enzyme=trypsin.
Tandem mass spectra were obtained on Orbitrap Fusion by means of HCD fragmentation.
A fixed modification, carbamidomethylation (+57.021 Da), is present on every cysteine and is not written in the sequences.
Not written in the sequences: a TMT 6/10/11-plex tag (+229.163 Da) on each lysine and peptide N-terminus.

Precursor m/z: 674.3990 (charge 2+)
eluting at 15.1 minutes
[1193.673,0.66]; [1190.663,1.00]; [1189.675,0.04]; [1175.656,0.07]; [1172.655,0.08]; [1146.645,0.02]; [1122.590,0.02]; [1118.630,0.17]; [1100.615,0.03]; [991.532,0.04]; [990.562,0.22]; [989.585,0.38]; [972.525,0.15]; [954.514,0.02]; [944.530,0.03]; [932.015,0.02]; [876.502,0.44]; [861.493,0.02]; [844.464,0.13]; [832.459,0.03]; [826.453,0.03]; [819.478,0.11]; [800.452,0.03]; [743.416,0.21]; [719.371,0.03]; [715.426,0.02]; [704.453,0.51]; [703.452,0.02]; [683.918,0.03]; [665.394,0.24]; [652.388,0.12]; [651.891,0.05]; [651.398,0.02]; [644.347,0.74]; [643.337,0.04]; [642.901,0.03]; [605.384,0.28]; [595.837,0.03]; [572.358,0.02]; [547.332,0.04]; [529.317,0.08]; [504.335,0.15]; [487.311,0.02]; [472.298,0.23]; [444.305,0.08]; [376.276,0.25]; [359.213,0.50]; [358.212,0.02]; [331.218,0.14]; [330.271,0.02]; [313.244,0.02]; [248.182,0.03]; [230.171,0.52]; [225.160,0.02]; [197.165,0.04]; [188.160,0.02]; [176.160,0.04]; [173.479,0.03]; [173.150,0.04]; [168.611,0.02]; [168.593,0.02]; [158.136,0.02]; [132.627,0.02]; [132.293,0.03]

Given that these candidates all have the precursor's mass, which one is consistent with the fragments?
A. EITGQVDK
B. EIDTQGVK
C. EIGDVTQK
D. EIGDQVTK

Best fit: C
Count of matched b and y ions: 6 for A, 6 for B, 14 for C and 10 for D.

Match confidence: 99%
Peak assignments: 376.276 [y1], 504.335 [y2], 605.384 [y3], 704.453 [y4], 819.478 [y5], 876.502 [y6], 989.585 [y7], 359.213 [b1], 472.298 [b2], 529.317 [b3], 644.347 [b4], 743.416 [b5], 844.464 [b6], 972.525 [b7], 487.311 [y2-NH3], 826.453 [b6-H2O], 954.514 [b7-H2O], 331.218 [a1], 444.305 [a2], 944.530 [a7], 665.394 [p-H2O++], 230.171 [tag ion]